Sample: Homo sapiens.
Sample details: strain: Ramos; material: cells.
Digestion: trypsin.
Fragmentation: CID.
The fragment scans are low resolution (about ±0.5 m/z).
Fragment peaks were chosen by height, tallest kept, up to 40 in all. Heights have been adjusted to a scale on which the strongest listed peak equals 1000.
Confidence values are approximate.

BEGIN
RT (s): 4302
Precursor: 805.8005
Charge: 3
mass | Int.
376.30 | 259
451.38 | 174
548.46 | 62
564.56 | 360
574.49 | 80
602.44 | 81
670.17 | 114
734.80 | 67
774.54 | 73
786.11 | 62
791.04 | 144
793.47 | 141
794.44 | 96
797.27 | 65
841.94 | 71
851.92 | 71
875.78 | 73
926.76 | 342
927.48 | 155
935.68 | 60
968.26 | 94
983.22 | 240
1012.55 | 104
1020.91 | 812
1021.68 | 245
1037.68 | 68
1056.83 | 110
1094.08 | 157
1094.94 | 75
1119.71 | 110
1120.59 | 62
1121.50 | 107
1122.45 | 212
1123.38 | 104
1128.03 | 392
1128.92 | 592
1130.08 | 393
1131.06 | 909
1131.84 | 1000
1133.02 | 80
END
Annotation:
376.30  b1
451.38  y1
564.56  y2
574.49  a3
602.44  b3
670.17  y6(2+)
734.80  y7(2+)
793.47  y4
841.94  y9(2+)
926.76  b11(2+)
983.22  b12(2+)
1020.91  y12(2+)
Putative peptide: (tmtpro)-APEMTNELK(tmtpro)NDLK(tmtpro)
Reliability: 99%
Mods: a TMTpro tag on the N-terminus, a TMTpro tag on K9 and a TMTpro tag on K13; Theoretical neutral mass: 2414.3661 Da; Intensity explained: 33%; Bond coverage: 8 of 12; Neutral mass: 2414.380 Da